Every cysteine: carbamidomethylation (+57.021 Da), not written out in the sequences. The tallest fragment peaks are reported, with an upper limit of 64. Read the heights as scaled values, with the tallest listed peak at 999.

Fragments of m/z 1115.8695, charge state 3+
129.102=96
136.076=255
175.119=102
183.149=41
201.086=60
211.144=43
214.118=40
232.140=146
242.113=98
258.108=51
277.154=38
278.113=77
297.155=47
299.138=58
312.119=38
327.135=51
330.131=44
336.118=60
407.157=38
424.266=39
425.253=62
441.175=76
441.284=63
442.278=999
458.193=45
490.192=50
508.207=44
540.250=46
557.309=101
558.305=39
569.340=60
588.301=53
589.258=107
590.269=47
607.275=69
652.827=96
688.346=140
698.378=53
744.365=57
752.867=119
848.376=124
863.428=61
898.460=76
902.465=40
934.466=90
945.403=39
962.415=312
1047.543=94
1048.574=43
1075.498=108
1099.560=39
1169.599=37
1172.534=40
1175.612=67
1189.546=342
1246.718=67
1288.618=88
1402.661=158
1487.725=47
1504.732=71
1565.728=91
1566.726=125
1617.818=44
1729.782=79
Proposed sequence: GDYATVKQALQEAEIYYNVNINCMDPLGR (0.99)
Modified residues: only the fixed ones; Formula: C145H225N39O48S2; Calculated monoisotopic mass: 3344.5806 Da; Error: +1.8 ppm; Intensity explained: 85%; Bonds covered: 23 of 28; Order not shown by the fragments: G1-Y3, K7-Q8, A13-E14, P26-L27
Identified fragments: y4 at 442.278 | y10 at 1189.546 | y8 at 962.415 | Y immonium at 136.076 | y12 at 1402.661 | y2 at 232.140 | y6 at 688.346 | y13 13C at 1566.726 | y7 at 848.376 | b14^2+ at 752.867 | y9 at 1075.498 | b6-H2O at 589.258 | y1 at 175.119 | y5 at 557.309 | b12^2+ at 652.827 | b10 at 1047.543 | y13 at 1565.728 | b9 at 934.466 | y11 at 1288.618 | internal YN at 278.113 | internal YYN at 441.175 | b14 at 1504.732 | b6 at 607.275 | b11 at 1175.612 | internal KQAL at 441.284 | y4-NH3 at 425.253 | b8 at 863.428 | b3 at 336.118 | internal EA at 201.086 | internal YY-CO at 299.138 | b14-NH3^2+ at 744.365 | b11^2+ at 588.301 | internal YY at 327.135 | internal QE at 258.108 | b5-H2O at 490.192 | internal YYNV at 540.250 | internal EAE at 330.131 | b15 at 1617.818 | b5 at 508.207 | internal PL at 211.144 | internal PL-CO at 183.149 | y10-NH3 at 1172.534 | internal NV at 214.118 | y8-NH3 at 945.403 | y4-H2O at 424.266 | internal IY at 277.154 | internal EAE-H2O at 312.119 | b4 at 407.157

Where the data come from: Recorded for this sample: run type: standard. Dissociation method: HCD. No biological sample was used; the peptides were synthesised.